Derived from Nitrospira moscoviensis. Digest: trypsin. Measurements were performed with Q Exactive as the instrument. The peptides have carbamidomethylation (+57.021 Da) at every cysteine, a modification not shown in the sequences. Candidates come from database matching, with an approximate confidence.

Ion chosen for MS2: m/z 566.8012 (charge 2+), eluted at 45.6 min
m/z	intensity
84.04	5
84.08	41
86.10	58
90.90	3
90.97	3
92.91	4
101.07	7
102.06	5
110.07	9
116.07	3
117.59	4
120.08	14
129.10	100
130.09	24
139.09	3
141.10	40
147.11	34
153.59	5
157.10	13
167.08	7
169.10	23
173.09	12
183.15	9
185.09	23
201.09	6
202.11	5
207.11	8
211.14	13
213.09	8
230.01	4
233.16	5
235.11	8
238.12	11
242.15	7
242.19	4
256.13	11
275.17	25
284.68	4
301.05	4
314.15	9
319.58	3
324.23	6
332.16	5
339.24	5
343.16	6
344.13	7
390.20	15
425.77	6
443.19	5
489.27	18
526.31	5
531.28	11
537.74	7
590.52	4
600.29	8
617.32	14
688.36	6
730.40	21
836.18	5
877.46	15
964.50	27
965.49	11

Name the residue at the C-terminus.
It is lysine (K).

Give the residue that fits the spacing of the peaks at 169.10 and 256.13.
Here the gap is 87.03, a match for serine (S) with its residue mass of 87.03.

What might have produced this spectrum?
APSFLQVDGAK 0.99

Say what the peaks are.
84.04 [immonium Q-NH3]; 84.08 [immonium K-NH3]; 86.10 [immonium L/I]; 101.07 [immonium Q]; 120.08 [immonium F]; 129.10 [y1-H2O]; 130.09 [y1-NH3]; 141.10 [a2]; 147.11 [y1]; 157.10 [int(PS-CO)]; 167.08 [int(PS-H2O)]; 169.10 [b2]; 185.09 [int(PS)]; 207.11 [int(SF-CO)]; 235.11 [int(SF)]; 238.12 [b3-H2O]; 242.15 [int(LQ)]; 256.13 [b3]; 275.17 [y3]; 314.15 [int(PSF-H2O)]; 332.16 [int(PSF)]; 343.16 [int(QVD)]; 390.20 [y4]; 489.27 [y5]; 531.28 [y10^2+]; 600.29 [y6-NH3]; 617.32 [y6]; 730.40 [y7]; 877.46 [y8]; 964.50 [y9]

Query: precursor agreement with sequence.
m/z (calc) = 566.8035; error = -4.0 ppm.